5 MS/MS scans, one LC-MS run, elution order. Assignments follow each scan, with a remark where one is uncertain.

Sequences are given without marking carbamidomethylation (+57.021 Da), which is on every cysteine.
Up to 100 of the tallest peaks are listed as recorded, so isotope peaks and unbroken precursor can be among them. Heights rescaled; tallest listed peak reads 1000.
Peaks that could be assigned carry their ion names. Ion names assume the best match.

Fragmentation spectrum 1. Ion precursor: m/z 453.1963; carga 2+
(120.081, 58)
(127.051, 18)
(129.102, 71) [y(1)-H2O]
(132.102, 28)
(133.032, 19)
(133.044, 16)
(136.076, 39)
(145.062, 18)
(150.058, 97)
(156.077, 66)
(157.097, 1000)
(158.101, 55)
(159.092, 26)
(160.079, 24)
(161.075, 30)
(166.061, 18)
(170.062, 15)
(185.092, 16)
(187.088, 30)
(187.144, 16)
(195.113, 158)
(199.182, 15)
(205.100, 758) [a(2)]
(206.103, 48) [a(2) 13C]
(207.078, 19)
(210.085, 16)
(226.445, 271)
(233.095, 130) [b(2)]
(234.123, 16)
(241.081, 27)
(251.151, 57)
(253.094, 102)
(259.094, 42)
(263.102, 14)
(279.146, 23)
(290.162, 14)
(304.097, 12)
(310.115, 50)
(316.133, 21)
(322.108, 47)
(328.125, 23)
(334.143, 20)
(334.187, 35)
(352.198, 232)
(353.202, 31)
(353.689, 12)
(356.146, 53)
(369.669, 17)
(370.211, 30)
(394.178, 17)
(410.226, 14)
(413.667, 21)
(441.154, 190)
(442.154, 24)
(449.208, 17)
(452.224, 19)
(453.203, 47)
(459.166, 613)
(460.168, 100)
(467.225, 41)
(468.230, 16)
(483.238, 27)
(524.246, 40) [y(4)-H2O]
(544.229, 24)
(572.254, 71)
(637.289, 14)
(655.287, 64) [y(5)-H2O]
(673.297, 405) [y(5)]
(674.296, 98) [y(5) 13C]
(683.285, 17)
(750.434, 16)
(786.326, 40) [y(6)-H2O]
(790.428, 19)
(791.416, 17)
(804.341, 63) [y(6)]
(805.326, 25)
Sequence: TMMEEHK, 0.65; alternatively other, 0.35

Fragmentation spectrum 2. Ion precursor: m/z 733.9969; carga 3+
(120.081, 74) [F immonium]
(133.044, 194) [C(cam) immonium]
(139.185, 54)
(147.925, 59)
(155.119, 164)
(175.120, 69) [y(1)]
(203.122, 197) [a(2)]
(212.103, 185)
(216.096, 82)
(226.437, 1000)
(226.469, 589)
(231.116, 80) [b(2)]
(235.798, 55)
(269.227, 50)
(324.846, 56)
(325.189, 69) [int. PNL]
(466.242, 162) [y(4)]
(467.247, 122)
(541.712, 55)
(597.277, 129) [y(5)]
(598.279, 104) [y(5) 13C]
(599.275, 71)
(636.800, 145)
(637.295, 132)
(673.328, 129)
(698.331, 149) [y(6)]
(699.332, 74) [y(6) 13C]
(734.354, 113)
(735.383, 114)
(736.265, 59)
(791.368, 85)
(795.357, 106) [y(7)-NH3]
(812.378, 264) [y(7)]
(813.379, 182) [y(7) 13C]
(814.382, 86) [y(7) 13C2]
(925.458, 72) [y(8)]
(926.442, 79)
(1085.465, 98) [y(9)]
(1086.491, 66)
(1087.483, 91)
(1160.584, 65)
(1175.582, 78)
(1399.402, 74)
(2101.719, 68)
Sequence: VMPNLCTNGQCINTMGSFR, 0.90
Calculated mass: 2198.9693 Da; Share of listed intensity explained: 35%; Bond coverage: 8 of 18; Order taken from the database: V1-M2, P3-Q10, G16-F18

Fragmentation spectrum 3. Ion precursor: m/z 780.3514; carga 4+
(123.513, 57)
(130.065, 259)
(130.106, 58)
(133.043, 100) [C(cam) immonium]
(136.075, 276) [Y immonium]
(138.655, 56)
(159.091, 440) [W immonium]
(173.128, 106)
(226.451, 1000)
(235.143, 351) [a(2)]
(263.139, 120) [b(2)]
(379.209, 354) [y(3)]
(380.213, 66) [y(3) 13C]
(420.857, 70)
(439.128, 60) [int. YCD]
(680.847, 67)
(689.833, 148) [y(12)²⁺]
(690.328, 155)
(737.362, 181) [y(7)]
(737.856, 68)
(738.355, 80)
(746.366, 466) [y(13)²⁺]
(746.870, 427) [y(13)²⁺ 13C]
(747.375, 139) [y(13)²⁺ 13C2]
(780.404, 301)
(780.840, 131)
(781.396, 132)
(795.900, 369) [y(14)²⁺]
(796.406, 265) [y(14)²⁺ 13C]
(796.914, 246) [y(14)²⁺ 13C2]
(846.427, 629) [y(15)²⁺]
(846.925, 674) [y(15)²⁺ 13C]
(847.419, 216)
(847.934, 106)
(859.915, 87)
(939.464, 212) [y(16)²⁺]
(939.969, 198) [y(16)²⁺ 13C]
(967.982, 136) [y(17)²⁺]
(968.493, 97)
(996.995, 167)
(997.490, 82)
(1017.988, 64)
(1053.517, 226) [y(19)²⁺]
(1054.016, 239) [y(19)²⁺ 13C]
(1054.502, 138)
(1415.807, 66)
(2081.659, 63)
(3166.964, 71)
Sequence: VYCDMNTENGGWTVIQNRQDGSVDFGR, 0.90
Calculated mass: 3117.3669 Da; Share of listed intensity explained: 63%; Bond coverage: 10 of 26; Order taken from the database: V1-Y2, C3-E8, N9-G10, Q16-D20, G21-D24, F25-R27

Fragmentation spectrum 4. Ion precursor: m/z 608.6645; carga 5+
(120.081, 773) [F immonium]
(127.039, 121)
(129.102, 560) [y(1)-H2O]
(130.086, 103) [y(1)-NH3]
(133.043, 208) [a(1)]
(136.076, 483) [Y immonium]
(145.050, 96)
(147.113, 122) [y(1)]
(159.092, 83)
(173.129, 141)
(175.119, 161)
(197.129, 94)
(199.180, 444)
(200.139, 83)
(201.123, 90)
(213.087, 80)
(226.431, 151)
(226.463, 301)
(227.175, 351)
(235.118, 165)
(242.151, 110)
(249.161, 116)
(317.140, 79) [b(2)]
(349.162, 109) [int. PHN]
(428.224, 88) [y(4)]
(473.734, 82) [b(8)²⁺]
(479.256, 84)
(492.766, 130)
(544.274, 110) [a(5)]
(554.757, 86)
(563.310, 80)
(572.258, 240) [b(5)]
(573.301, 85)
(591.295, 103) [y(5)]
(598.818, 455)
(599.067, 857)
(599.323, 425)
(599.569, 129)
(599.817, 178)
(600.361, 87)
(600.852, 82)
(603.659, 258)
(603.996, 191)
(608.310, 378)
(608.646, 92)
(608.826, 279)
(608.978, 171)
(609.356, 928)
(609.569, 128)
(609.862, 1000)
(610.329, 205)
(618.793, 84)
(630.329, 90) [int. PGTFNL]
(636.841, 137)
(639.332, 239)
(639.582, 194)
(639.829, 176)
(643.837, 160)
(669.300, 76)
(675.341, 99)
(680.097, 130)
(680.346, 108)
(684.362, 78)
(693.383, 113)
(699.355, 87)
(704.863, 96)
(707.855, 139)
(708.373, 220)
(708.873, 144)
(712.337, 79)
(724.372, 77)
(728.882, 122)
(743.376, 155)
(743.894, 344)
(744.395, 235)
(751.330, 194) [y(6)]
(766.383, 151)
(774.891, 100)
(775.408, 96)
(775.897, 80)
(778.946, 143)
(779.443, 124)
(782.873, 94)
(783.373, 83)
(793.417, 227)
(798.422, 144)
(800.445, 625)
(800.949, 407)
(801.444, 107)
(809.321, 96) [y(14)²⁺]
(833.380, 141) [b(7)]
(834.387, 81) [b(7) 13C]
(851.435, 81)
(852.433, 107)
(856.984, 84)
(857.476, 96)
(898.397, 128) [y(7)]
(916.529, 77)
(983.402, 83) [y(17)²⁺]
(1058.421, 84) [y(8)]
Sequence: CRPGTFNLQPHNPAGCSSCFCYGHSK, 0.99
Calculated mass: 3038.2793 Da; Share of listed intensity explained: 21%; Bond coverage: 12 of 25; Order taken from the database: C1-R2, P3-T5, F6-N7, P10-N12, P13-S18, G23-S25

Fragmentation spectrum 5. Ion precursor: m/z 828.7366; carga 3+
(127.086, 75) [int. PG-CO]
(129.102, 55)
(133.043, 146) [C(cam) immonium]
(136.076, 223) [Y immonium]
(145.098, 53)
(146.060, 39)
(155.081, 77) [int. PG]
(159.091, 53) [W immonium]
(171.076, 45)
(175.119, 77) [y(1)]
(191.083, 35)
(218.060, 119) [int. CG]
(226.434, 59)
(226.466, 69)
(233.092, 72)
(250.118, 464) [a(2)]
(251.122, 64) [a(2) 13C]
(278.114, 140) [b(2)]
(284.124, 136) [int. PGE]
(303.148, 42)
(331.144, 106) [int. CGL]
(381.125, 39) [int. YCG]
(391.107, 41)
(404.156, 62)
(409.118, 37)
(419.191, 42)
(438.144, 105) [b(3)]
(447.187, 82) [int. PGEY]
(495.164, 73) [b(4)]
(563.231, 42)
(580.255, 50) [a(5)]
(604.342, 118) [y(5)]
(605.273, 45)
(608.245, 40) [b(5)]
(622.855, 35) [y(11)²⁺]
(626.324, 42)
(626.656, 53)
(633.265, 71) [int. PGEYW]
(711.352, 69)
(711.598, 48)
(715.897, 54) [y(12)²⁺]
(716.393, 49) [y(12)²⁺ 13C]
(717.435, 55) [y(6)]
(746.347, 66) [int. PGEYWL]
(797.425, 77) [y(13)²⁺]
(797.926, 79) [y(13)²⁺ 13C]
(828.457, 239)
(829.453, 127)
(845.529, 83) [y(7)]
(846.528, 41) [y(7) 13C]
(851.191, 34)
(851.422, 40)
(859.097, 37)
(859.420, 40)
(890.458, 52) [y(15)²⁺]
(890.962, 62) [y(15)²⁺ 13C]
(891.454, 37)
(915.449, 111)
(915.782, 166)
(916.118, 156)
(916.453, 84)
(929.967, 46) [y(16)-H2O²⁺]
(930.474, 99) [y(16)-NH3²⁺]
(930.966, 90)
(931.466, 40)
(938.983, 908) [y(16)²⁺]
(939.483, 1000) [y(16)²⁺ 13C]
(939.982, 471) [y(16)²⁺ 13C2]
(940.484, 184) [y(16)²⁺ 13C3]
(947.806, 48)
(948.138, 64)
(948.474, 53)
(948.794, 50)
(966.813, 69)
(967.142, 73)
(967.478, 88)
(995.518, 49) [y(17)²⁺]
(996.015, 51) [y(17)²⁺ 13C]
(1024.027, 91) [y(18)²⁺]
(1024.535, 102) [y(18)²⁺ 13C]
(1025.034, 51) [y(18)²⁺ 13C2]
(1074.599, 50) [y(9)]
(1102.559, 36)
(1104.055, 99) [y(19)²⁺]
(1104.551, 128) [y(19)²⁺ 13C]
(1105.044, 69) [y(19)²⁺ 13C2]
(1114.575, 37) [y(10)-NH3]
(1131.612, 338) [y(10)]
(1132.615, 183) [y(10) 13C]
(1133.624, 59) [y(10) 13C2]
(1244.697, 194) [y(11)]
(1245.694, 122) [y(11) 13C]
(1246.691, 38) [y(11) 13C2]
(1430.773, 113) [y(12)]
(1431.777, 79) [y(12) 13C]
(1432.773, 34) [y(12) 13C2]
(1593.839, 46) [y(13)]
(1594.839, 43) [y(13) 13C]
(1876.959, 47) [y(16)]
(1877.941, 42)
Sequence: NYCGLPGEYWLGNDKISQLTR, 0.99
Calculated mass: 2483.1903 Da; Share of listed intensity explained: 74%; Bond coverage: 14 of 20; Order taken from the database: N1-Y2, G7-E8, N13-D14, S17-T20

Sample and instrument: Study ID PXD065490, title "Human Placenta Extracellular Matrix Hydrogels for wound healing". Sample organism: Homo sapiens. Placental ECM proteins extracted, trypsin digested, C18 desalted; label-free reverse-phase nanoLC (Vanquish Neo) on Orbitrap Exploris 480 with FAIMS Pro. The sample: material: decellularized placental extracellular matrix. Peptides were generated by digestion with trypsin. Mass spectrometer: Orbitrap Exploris 480.